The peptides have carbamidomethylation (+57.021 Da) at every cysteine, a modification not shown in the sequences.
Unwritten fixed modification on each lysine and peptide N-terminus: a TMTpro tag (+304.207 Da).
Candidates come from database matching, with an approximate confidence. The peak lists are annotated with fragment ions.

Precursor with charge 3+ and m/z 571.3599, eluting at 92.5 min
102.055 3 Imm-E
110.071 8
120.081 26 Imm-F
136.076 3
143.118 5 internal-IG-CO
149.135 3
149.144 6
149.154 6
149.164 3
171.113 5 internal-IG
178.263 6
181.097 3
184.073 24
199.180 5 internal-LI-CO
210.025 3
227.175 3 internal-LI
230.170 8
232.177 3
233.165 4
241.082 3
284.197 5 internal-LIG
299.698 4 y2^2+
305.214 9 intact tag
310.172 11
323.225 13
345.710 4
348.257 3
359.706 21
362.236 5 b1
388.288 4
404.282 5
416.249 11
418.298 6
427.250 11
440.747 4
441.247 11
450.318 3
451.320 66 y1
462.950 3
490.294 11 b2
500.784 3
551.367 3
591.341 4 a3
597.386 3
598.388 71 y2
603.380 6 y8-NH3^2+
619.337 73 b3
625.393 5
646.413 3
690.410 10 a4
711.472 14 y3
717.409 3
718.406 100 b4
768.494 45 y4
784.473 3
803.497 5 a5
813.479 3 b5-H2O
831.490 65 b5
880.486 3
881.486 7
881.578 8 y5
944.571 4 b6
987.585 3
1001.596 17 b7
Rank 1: GQEVLIGLFK [0.99]
Formula: C68[13C]14H136N14[15N]4O20 | Bonds covered: 9 of 9 | Source protein: Myoglobin (Mb, P04247) | Position in protein: 26-35

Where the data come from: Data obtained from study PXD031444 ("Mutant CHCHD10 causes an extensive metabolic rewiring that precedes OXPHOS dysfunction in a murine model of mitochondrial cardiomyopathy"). This sample is of Mus musculus origin. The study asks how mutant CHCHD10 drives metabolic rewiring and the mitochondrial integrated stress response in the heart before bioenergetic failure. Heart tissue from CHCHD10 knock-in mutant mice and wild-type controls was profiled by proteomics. Peptides were generated by digestion with trypsin. For these measurements the instrument was Orbitrap Fusion Lumos and fragmentation was done by HCD.